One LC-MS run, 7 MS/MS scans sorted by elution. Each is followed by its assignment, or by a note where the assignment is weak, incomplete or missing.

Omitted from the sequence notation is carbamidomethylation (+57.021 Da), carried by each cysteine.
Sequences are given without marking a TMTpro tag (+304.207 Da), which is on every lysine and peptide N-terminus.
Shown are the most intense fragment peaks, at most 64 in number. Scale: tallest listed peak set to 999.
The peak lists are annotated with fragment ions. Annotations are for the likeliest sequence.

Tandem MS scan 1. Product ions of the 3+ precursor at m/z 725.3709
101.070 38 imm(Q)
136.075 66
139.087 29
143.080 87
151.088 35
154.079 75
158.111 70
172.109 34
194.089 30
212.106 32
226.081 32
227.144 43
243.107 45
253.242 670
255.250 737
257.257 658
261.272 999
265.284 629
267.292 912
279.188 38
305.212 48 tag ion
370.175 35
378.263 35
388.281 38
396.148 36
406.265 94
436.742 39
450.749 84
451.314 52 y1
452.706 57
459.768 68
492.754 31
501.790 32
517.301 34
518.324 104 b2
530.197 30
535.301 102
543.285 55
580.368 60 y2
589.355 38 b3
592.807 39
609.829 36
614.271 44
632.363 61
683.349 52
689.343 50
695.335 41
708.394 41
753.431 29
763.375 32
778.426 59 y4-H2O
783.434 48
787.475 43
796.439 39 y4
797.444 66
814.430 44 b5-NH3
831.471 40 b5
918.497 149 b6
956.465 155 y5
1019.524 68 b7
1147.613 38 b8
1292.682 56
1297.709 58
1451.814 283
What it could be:
1. NVAQNSTQACSEEK, probability 90%
Precursor error: -1.0 ppm
Share of listed intensity explained: 12%
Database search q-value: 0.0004
Order taken from the database: N1-V2, Q4-N5, S11-E12

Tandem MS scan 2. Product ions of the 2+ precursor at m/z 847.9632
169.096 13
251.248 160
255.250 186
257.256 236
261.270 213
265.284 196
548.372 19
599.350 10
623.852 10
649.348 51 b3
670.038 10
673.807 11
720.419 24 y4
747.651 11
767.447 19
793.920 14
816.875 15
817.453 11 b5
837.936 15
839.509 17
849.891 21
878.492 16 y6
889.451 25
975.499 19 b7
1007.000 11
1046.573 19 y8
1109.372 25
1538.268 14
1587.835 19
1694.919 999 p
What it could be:
1. DTQPASAPDGK, probability 90%
Precursor error: -0.8 ppm
Share of listed intensity explained: 47%
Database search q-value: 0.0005
Order taken from the database: D1-Q3, P4-A5, S6-A7, P8-K11

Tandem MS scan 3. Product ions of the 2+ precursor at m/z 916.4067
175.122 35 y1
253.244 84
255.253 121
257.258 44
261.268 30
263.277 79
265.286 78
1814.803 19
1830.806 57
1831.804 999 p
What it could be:
1. DCSNGCSAPFAADR, probability 60%
2. something else, probability 40%

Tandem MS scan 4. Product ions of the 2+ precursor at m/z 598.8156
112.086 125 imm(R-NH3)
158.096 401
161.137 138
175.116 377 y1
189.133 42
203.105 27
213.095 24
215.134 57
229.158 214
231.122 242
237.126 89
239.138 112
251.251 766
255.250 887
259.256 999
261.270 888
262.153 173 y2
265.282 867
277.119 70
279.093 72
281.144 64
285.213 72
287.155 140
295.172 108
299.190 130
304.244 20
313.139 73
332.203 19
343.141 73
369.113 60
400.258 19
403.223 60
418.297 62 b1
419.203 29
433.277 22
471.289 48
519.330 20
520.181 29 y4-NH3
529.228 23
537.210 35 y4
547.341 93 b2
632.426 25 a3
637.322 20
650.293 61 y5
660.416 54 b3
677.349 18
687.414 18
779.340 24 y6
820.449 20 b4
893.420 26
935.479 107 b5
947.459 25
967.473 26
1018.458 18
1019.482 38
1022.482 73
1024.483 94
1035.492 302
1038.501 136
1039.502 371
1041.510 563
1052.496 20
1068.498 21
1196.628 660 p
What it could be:
1. LELCDSR, probability 90%
Precursor error: -2.1 ppm
Share of listed intensity explained: 18%
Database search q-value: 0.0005
Order taken from the database: none

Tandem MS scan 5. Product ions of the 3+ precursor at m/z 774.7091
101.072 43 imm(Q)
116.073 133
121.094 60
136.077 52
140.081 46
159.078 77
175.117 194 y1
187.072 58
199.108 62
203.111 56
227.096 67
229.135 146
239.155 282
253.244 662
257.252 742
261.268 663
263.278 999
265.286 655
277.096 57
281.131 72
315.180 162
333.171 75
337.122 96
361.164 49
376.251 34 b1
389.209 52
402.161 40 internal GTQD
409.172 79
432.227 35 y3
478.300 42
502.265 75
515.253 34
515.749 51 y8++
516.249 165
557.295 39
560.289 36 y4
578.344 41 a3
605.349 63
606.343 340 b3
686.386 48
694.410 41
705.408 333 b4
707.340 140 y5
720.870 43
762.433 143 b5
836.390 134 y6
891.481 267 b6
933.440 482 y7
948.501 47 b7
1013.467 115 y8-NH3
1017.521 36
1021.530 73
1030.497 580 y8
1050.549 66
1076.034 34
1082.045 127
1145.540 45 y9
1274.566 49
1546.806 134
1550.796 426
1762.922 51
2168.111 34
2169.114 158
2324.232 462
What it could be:
1. ATEVGEGTQDPPEFQEQR, probability 99%
Precursor error: -1.8 ppm
Share of listed intensity explained: 29%
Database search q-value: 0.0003
Order taken from the database: T2-E3, T8-Q9, E16-Q17

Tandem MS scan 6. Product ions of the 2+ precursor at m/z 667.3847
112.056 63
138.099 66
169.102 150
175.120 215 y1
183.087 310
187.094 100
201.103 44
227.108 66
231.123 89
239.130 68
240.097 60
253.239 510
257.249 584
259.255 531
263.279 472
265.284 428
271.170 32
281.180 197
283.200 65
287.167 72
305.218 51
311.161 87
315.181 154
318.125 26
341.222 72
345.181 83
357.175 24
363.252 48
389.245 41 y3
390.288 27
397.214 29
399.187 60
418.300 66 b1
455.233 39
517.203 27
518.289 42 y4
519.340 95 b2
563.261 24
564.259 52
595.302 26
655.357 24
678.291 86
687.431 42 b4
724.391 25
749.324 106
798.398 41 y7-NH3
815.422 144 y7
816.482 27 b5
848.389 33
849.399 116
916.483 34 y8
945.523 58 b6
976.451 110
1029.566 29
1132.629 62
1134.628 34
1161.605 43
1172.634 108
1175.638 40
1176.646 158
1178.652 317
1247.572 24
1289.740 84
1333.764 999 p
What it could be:
1. LTPAEETLR, probability 90%
Precursor error: -1.9 ppm
Share of listed intensity explained: 23%
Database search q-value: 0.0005
Protein match: Uncharacterized protein C7orf50 homolog isoform X2 (CUNH7orf50, A0A9J7GX90)
Species: Cricetulus griseus
Order taken from the database: P3-A4, T7-L8

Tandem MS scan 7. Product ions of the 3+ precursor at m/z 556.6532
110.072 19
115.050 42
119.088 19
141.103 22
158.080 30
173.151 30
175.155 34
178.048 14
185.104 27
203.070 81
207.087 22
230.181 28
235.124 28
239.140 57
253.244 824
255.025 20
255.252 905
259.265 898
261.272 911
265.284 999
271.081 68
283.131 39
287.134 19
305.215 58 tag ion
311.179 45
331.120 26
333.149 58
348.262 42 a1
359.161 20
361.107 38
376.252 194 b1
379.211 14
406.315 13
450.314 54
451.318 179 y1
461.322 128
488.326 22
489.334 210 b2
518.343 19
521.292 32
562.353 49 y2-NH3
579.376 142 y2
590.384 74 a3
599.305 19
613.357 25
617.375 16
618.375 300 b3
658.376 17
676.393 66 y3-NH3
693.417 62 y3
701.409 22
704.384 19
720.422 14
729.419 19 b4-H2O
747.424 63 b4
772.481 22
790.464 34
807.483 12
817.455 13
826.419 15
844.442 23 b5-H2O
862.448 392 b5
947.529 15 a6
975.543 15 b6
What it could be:
1. ALEEDLNQK, probability 99%
Precursor error: -0.6 ppm
Share of listed intensity explained: 25%
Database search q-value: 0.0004
Order taken from the database: none

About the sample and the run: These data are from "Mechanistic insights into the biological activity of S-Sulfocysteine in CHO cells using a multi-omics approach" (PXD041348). The sample derives from Cricetulus griseus. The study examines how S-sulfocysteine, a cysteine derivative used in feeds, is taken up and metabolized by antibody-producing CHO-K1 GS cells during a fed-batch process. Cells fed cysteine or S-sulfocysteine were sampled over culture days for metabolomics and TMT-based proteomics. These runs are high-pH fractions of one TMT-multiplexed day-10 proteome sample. Recorded for this sample: run type: fraction series; strain: CHO-K1 GS; material: cells; extract: tryptic peptides, high pH reversed-phase fraction; fraction: fraction 1. The digesting enzyme was trypsin. Instrument = timsTOF Pro.